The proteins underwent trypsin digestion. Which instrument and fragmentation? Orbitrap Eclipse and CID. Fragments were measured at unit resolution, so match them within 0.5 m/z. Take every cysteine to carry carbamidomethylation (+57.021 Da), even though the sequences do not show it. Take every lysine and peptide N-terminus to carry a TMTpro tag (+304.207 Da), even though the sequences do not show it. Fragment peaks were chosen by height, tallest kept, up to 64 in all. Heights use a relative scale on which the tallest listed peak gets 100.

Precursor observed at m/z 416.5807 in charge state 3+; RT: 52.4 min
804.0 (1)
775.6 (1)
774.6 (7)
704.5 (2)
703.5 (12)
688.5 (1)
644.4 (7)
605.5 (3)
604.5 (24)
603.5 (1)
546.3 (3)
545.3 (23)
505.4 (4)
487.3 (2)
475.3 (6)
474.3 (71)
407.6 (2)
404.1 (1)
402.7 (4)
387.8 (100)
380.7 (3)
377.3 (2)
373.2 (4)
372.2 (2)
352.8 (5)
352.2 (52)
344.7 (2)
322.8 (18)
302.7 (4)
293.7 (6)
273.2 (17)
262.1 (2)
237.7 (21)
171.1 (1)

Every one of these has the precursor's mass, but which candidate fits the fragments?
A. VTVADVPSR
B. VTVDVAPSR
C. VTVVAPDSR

Answer: C

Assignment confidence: secure
Peak identities: 387.8 b5++, 474.3 y4, 352.2 b4++, 604.5 b3, 545.3 y5, 237.7 y4++, 322.8 y6++, 273.2 y5++, 703.5 b4, 644.4 y6, 774.6 b5, 475.3 y4 13C, 505.4 b2, 546.3 y5 13C, 605.5 b3 13C, 377.3 y3, 704.5 b4 13C, 775.6 b5 13C